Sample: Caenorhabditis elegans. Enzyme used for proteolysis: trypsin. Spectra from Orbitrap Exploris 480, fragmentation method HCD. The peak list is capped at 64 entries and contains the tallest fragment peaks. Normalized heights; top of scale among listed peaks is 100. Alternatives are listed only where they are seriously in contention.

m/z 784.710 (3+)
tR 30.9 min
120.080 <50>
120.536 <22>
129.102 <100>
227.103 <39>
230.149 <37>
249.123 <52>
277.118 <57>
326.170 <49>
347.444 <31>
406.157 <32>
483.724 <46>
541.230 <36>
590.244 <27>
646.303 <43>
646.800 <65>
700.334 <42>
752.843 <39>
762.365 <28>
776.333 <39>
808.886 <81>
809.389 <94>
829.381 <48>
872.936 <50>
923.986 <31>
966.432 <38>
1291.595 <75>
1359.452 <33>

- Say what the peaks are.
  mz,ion
700.334,y5
829.381,y6
966.432,y7
483.724,y7++
541.230,y8++
1291.595,y10
646.303,y10++
808.886,y13++
872.936,y14++
277.118,b2
406.157,b3
762.365,b13++
590.244,b5-H2O
249.123,a2
227.103,int PE
230.149,int TK
326.170,int PEV
120.080,Imm-F
646.800,y10++ isotope
809.389,y13++ isotope

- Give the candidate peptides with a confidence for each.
  FEETTKPEVPIDHEYYAQR
Conf.: 99%
Lower-ranked matches: none in contention

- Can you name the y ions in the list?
  y5, y6, y7, y8, y10, y13 and y14.

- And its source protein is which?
  B30.2/SPRY domain-containing protein (gid-1, Q9XWK4), residues 268 to 286.